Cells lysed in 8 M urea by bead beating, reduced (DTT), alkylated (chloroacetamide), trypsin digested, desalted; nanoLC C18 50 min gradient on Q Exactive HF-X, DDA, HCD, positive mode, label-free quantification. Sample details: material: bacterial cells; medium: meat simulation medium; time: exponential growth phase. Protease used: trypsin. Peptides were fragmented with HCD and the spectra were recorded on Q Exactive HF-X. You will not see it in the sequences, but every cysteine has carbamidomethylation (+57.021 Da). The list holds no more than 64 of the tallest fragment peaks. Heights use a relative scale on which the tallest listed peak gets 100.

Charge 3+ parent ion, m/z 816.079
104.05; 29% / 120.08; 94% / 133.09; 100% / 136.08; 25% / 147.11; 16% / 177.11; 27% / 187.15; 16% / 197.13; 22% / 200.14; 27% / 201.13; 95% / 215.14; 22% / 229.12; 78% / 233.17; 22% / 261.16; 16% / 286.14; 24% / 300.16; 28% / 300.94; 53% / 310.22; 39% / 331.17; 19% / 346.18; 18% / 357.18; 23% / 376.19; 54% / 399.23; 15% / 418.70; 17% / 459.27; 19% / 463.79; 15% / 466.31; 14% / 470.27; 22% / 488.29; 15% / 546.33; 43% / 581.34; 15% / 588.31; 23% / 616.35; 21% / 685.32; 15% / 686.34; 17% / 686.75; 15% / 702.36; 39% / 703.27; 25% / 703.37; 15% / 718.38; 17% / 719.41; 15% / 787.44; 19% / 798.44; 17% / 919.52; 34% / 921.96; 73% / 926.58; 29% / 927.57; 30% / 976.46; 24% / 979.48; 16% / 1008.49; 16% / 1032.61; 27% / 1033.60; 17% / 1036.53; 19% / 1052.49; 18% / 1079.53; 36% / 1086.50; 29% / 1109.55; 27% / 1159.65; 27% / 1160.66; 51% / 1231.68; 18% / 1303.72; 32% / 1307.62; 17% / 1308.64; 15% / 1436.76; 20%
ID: N(+0.98)LFLDPYFKDIADNYQEALR
Reliability: highly likely
Mods: deamidation on N1
Molecular formula: C113H164N26O35
Theoretical neutral mass: 2445.1852 Da
Explained intensity: 34%
Backbone bonds with an ion: 10 of 19
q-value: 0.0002
From protein: 6-phosphogluconate dehydrogenase, decarboxylating (gndA, A0A1D2LDY5)
Organism: Brochothrix thermosphacta
Neutral mass: 2445.215 Da
Labelled peaks: F immonium = 120.08; Y immonium = 136.08; a2 = 201.13; b2 = 229.12; y5-NH3(2+) = 300.16; b3 = 376.19; y4-H2O = 470.27; y4 = 488.29; y5 = 616.35; y12(2+) = 718.38; y15(2+) = 921.96; y16(2+) = 979.48; y8 = 1008.49; y9 = 1079.53; y18(2+) = 1109.55; y11 = 1307.62